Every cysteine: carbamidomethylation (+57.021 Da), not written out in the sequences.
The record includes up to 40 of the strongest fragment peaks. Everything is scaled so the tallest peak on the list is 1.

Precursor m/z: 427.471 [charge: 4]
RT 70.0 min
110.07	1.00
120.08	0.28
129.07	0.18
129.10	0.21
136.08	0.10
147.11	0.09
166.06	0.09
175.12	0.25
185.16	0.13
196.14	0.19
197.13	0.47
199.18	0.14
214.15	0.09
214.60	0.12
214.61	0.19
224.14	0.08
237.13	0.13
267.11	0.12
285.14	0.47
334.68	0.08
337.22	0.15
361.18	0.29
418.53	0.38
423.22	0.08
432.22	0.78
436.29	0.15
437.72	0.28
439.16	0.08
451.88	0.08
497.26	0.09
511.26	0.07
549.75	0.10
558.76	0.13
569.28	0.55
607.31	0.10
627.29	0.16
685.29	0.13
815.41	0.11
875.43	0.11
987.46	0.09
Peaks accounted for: 175.12: y1, 361.18: y3, 432.22: y4, 569.28: y5, 285.14: y5 2+, 334.68: y6 2+, 815.41: y7, 987.46: y9, 558.76: y10 2+, 627.29: y11 2+, 418.53: y11 3+, 549.75: y10-H2O 2+, 224.14: b2-H2O, 337.22: b3-H2O, 436.29: b4-H2O, 875.43: b8-NH3, 437.72: b8-H2O 2+, 511.26: b9-H2O 2+, 214.15: a2, 129.07: internal AG, 237.13: internal VH, 267.11: internal HE, 439.16: internal HEGD, 110.07: imm(H), 120.08: imm(F)
Interpretation: QILVHEGDFVHAGER, almost certain, 99%
PTMs: none; Molecular formula: C75H115N23O23; Calculated monoisotopic mass: 1705.8536 Da; Intensity explained: 74%; Order not fixed by the main ion series: Q1-V4, G7-D8, G13-E14

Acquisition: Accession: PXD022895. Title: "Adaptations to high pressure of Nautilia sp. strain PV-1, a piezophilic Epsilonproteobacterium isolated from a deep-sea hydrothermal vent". The sample under study is from Nautilia sp. PV-1. Sample conditions: strain: PV-1; material: cells; genome: NZ_CP026530. The protease here was trypsin. Note that the instrument was Q Exactive HF.